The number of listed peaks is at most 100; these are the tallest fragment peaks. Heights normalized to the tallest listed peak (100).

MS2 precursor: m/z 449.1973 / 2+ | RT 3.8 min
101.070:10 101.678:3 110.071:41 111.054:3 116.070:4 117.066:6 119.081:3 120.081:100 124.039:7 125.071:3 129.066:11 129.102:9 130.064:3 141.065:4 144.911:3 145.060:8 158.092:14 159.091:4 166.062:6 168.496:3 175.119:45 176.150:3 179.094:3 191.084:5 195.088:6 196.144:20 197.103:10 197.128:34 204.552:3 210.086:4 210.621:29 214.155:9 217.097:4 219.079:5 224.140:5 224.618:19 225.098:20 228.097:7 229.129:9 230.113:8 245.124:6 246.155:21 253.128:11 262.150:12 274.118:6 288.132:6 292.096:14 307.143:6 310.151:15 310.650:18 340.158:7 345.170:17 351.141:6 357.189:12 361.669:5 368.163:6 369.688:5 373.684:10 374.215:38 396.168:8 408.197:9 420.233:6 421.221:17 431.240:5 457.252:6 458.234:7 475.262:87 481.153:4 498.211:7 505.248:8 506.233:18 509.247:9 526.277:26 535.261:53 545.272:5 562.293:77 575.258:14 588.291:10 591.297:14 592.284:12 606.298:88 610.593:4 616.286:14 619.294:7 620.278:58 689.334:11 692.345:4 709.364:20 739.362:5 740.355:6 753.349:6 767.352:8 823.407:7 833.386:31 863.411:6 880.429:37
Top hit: SGM(ox)ASWSR - near certain
Elemental formula: C36H56N12O13S | Monoisotopic mass: 896.3811 Da | Explained intensity: 20% | Bonds covered: 5 of 7 | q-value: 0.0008 | Measured neutral mass: 896.380 Da | Order taken from the database: S1-G2, S5-W6
Assigned peaks: 117.07 is a2+, 145.06 is b2+, 158.09 is y1-NH3+, 159.09 is imm W, 175.12 is y1+, 228.10 is b3-CH4SO+, 245.12 is y2-NH3+, 262.15 is y2+, 292.10 is b3+, 368.16 is y6-H2O++, 535.26 is y4+, 588.29 is y5-H2O+, 606.30 is y5+, 689.33 is y6-CH4SO+

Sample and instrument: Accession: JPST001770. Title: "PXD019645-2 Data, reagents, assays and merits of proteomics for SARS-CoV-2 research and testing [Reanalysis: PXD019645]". Protease: trypsin. MS/MS acquired on Orbitrap Fusion Lumos.